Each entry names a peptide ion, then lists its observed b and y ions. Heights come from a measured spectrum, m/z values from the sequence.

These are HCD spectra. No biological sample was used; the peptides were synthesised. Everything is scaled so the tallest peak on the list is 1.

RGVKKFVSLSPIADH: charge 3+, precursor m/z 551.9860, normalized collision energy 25
- {"mz": 156.0768, "i": 0.071} = y1
- {"mz": 271.1037, "i": 0.021} = y2
- {"mz": 276.6425, "i": 0.012} = y5²⁺
- {"mz": 285.1977, "i": 0.027} = b5²⁺
- {"mz": 313.1983, "i": 0.003} = b3
- {"mz": 320.1585, "i": 0.006} = y6²⁺
- {"mz": 342.1408, "i": 0.024} = y3
- {"mz": 358.7319, "i": 0.039} = b6²⁺
- {"mz": 408.2661, "i": 0.120} = b7²⁺
- {"mz": 441.2932, "i": 0.014} = b4
- {"mz": 451.7822, "i": 0.061} = b8²⁺
- {"mz": 455.2249, "i": 0.004} = y4
- {"mz": 469.7507, "i": 0.003} = y9²⁺
- {"mz": 508.3242, "i": 0.110} = b9²⁺
- {"mz": 551.8402, "i": 1.000} = b10²⁺
- {"mz": 569.3882, "i": 0.023} = b5
- {"mz": 600.3666, "i": 0.009} = b11²⁺
- {"mz": 607.3324, "i": 0.006} = y11²⁺
- {"mz": 639.3097, "i": 0.067} = y6
- {"mz": 656.9086, "i": 0.015} = b12²⁺
- {"mz": 692.4272, "i": 0.022} = b13²⁺
- {"mz": 716.4566, "i": 0.008} = b6
- {"mz": 749.9407, "i": 0.109} = b14²⁺
- {"mz": 752.3937, "i": 0.024} = y7
- {"mz": 815.5250, "i": 0.008} = b7
- {"mz": 839.4258, "i": 0.064} = y8
- {"mz": 902.5571, "i": 0.012} = b8
- {"mz": 938.4942, "i": 0.016} = y9
- {"mz": 1015.6411, "i": 0.004} = b9
- {"mz": 1085.5626, "i": 0.008} = y10
- {"mz": 1102.6731, "i": 0.005} = b10

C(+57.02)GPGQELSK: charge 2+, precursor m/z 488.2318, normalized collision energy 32
- {"mz": 147.1128, "i": 0.233} = y1
- {"mz": 218.0594, "i": 0.408} = b2
- {"mz": 234.1448, "i": 0.296} = y2
- {"mz": 315.1122, "i": 0.070} = b3
- {"mz": 347.2289, "i": 0.126} = y3
- {"mz": 372.1336, "i": 0.030} = b4
- {"mz": 379.7058, "i": 1.000} = y7²⁺
- {"mz": 408.2165, "i": 0.090} = y8²⁺
- {"mz": 476.2715, "i": 0.132} = y4
- {"mz": 500.1922, "i": 0.026} = b5
- {"mz": 604.3301, "i": 0.079} = y5
- {"mz": 629.2348, "i": 0.026} = b6
- {"mz": 661.3515, "i": 0.384} = y6
- {"mz": 742.3188, "i": 0.013} = b7
- {"mz": 758.4043, "i": 0.963} = y7
- {"mz": 815.4258, "i": 0.369} = y8

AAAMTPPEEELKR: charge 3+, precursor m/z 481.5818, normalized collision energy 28
- {"mz": 143.0815, "i": 0.195} = b2
- {"mz": 175.1190, "i": 0.054} = y1
- {"mz": 214.1186, "i": 0.108} = b3
- {"mz": 345.1591, "i": 0.007} = b4
- {"mz": 450.7429, "i": 0.156} = y7²⁺
- {"mz": 499.2693, "i": 1.000} = y8²⁺
- {"mz": 549.7931, "i": 0.305} = y9²⁺
- {"mz": 615.3134, "i": 0.051} = y10²⁺
- {"mz": 650.8319, "i": 0.130} = y11²⁺
- {"mz": 674.3832, "i": 0.025} = y5
- {"mz": 686.3505, "i": 0.011} = y12²⁺
- {"mz": 803.4258, "i": 0.012} = y6
- {"mz": 900.4785, "i": 0.159} = y7
- {"mz": 997.5313, "i": 0.128} = y8
- {"mz": 1098.5790, "i": 0.023} = y9

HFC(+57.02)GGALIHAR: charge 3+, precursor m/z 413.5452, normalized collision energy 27
- {"mz": 175.1190, "i": 0.164} = y1
- {"mz": 192.1111, "i": 0.307} = y3²⁺
- {"mz": 246.1561, "i": 0.230} = y2
- {"mz": 248.6532, "i": 0.154} = y4²⁺
- {"mz": 251.5970, "i": 0.030} = b4²⁺
- {"mz": 280.1077, "i": 0.056} = b5²⁺
- {"mz": 285.1346, "i": 0.190} = b2
- {"mz": 305.1952, "i": 0.091} = y5²⁺
- {"mz": 315.6263, "i": 0.038} = b6²⁺
- {"mz": 340.7137, "i": 0.025} = y6²⁺
- {"mz": 369.2245, "i": 0.025} = y7²⁺
- {"mz": 372.1683, "i": 0.010} = b7²⁺
- {"mz": 383.2150, "i": 1.000} = y3
- {"mz": 397.7352, "i": 0.048} = y8²⁺
- {"mz": 445.1653, "i": 0.015} = b3
- {"mz": 477.7505, "i": 0.191} = y9²⁺
- {"mz": 496.2990, "i": 0.625} = y4
- {"mz": 497.2398, "i": 0.014} = b9²⁺
- {"mz": 502.1867, "i": 0.039} = b4
- {"mz": 551.2847, "i": 0.065} = y10²⁺
- {"mz": 559.2082, "i": 0.225} = b5
- {"mz": 609.3831, "i": 0.201} = y5
- {"mz": 630.2453, "i": 0.709} = b6
- {"mz": 680.4202, "i": 0.037} = y6
- {"mz": 737.4417, "i": 0.067} = y7
- {"mz": 743.3293, "i": 0.437} = b7
- {"mz": 794.4631, "i": 0.180} = y8
- {"mz": 856.4134, "i": 0.076} = b8
- {"mz": 954.4938, "i": 0.026} = y9

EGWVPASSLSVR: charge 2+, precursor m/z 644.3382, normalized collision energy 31
- {"mz": 175.1190, "i": 0.039} = y1
- {"mz": 187.0713, "i": 0.012} = b2
- {"mz": 274.1874, "i": 0.004} = y2
- {"mz": 361.2194, "i": 0.007} = y3
- {"mz": 373.1506, "i": 0.294} = b3
- {"mz": 408.7323, "i": 0.098} = y8²⁺
- {"mz": 458.2665, "i": 0.014} = y9²⁺
- {"mz": 472.2191, "i": 0.047} = b4
- {"mz": 474.3035, "i": 0.006} = y4
- {"mz": 561.3355, "i": 0.012} = y5
- {"mz": 648.3675, "i": 0.049} = y6
- {"mz": 719.4046, "i": 0.042} = y7
- {"mz": 816.4574, "i": 1.000} = y8
- {"mz": 915.5258, "i": 0.073} = y9

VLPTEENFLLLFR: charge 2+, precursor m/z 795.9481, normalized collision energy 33
- {"mz": 175.1190, "i": 0.118} = y1
- {"mz": 213.1598, "i": 0.141} = b2
- {"mz": 310.2125, "i": 0.026} = b3
- {"mz": 322.1874, "i": 0.150} = y2
- {"mz": 435.2714, "i": 0.197} = y3
- {"mz": 548.3555, "i": 0.230} = y4
- {"mz": 661.4396, "i": 0.204} = y5
- {"mz": 689.8719, "i": 1.000} = y11²⁺
- {"mz": 746.4139, "i": 0.057} = y12²⁺
- {"mz": 808.5080, "i": 0.176} = y6
- {"mz": 922.5509, "i": 0.308} = y7
- {"mz": 1051.5935, "i": 0.343} = y8
- {"mz": 1180.6361, "i": 0.426} = y9
- {"mz": 1281.6837, "i": 0.405} = y10
- {"mz": 1378.7366, "i": 0.522} = y11

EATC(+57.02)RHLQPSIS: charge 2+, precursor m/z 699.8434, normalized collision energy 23
- {"mz": 201.0870, "i": 0.014} = b2
- {"mz": 219.1339, "i": 0.031} = y2
- {"mz": 306.1660, "i": 0.021} = y3
- {"mz": 403.2187, "i": 0.908} = y4
- {"mz": 498.7376, "i": 0.298} = b8²⁺
- {"mz": 531.2773, "i": 0.106} = y5
- {"mz": 547.2640, "i": 0.073} = b9²⁺
- {"mz": 549.2797, "i": 0.018} = y9²⁺
- {"mz": 590.7800, "i": 0.384} = b10²⁺
- {"mz": 599.8035, "i": 0.042} = y10²⁺
- {"mz": 618.2664, "i": 0.029} = b5
- {"mz": 635.3221, "i": 0.034} = y11²⁺
- {"mz": 647.3221, "i": 0.474} = b11²⁺
- {"mz": 755.3253, "i": 0.047} = b6
- {"mz": 781.4203, "i": 0.016} = y7
- {"mz": 868.4094, "i": 0.213} = b7
- {"mz": 996.4680, "i": 1.000} = b8
- {"mz": 1198.5997, "i": 0.016} = y10

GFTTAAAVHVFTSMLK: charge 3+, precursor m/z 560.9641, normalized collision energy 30
- {"mz": 147.1128, "i": 0.316} = y1
- {"mz": 205.0972, "i": 0.357} = b2
- {"mz": 260.1969, "i": 0.186} = y2
- {"mz": 306.1448, "i": 0.068} = b3
- {"mz": 481.7600, "i": 0.340} = y8²⁺
- {"mz": 531.2943, "i": 0.072} = y9²⁺
- {"mz": 566.8128, "i": 0.176} = y10²⁺
- {"mz": 579.3171, "i": 0.083} = y5
- {"mz": 602.3314, "i": 0.724} = y11²⁺
- {"mz": 637.8499, "i": 1.000} = y12²⁺
- {"mz": 688.3738, "i": 0.818} = y13²⁺
- {"mz": 726.3855, "i": 0.513} = y6
- {"mz": 738.8976, "i": 0.813} = y14²⁺
- {"mz": 825.4539, "i": 0.475} = y7
- {"mz": 962.5128, "i": 0.511} = y8
- {"mz": 1061.5812, "i": 0.209} = y9
- {"mz": 1132.6183, "i": 0.074} = y10
- {"mz": 1274.6925, "i": 0.063} = y12

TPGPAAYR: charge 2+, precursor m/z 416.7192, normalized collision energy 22
- {"mz": 175.1190, "i": 0.016} = y1
- {"mz": 199.1077, "i": 0.192} = b2
- {"mz": 256.1292, "i": 0.068} = b3
- {"mz": 289.1583, "i": 0.137} = y5²⁺
- {"mz": 317.6690, "i": 0.310} = y6²⁺
- {"mz": 338.1823, "i": 0.030} = y2
- {"mz": 353.1819, "i": 0.004} = b4
- {"mz": 366.1954, "i": 1.000} = y7²⁺
- {"mz": 409.2194, "i": 0.064} = y3
- {"mz": 424.2191, "i": 0.002} = b5
- {"mz": 480.2565, "i": 0.101} = y4
- {"mz": 495.2562, "i": 0.003} = b6
- {"mz": 577.3093, "i": 0.213} = y5
- {"mz": 634.3307, "i": 0.578} = y6
- {"mz": 658.3195, "i": 0.007} = b7
- {"mz": 731.3835, "i": 0.053} = y7